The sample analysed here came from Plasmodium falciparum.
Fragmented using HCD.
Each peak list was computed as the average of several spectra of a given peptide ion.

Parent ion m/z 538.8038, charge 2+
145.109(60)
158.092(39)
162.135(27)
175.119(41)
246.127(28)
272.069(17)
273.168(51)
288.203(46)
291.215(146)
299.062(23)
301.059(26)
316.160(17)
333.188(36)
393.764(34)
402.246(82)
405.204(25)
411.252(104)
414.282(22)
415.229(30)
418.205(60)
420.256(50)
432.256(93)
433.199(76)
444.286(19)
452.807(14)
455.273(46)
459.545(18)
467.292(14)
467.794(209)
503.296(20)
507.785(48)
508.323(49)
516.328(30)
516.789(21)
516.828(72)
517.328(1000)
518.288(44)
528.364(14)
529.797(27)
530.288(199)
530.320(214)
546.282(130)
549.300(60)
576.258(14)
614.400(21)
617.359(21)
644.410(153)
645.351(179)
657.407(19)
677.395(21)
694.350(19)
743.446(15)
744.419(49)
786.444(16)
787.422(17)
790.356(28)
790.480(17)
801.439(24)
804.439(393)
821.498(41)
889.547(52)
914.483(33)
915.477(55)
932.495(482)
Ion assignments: y7 = 804.44 | precursor-NH3(2+) = 530.29 | b4 = 645.35 | y6 = 644.41 | b3 = 546.28 | y4 = 432.26 | b2 = 433.20 | cleaved tag = 145.11 | b1 = 273.17 | b5 = 744.42 | a3 = 518.29 | y1 = 175.12 | y1-NH3 = 158.09 | y3 = 333.19 | y4-NH3 = 415.23 | precursor-H2O(2+) = 529.80 | a2 = 405.20 | b6 = 801.44 | a4 = 617.36 | y3-NH3 = 316.16
Suggested sequence: (+144.10)-QC(+57.02)IVVGTR [firm]
PTMs: an iTRAQ 4-plex tag on the N-terminus and carbamidomethylation on C2; Calculated mass: 1075.5930 Da; Bonds covered: 7 of 7